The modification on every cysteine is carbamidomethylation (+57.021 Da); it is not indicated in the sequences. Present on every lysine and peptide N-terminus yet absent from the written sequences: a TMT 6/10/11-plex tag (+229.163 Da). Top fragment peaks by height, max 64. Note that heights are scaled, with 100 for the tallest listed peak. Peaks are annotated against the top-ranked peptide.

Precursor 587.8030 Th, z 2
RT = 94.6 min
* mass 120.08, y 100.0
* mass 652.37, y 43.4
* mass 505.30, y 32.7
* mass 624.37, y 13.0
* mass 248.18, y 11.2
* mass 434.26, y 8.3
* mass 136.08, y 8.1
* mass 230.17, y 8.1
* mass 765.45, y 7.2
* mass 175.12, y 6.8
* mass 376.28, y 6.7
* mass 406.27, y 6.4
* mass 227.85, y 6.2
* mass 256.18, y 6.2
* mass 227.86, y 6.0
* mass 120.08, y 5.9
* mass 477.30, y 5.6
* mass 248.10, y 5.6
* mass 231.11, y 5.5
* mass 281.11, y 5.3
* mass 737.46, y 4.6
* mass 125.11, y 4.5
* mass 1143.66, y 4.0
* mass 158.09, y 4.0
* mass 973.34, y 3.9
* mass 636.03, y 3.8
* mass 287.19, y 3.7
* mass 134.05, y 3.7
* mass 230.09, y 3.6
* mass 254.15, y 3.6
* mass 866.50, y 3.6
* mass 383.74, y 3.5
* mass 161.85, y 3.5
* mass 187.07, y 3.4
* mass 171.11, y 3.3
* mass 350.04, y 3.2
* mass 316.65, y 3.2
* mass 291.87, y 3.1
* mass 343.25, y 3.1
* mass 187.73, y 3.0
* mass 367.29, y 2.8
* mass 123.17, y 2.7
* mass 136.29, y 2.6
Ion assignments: 134.05 is y1; 281.11 is y2; 287.19 is b1; 434.26 is b2; 505.30 is b3; 652.37 is b4; 765.45 is b5; 406.27 is a2; 477.30 is a3; 624.37 is a4; 737.46 is a5; 120.08 is imm. F; 230.17 is cleaved tag
Top hit: GFAFIEFD
ID confidence: 99%
Modified residues: only the fixed ones
Elemental formula: C55[13C]4H80N9[15N]O15
Theoretical neutral mass: 1173.5909 Da
Backbone bonds with an ion: 7 of 7
Peptide ends: one end was not made by the enzyme
Stretches of unproven order: none

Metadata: The sample is from Drosophila melanogaster. Conditions of this sample: extract: iPOND streptavidin pull-down of EdU-labelled nascent chromatin; multiplexed conditions: EdU pulse and thymidine chase replicates. Enzymatic digestion was performed using trypsin. Fragmentation method: HCD.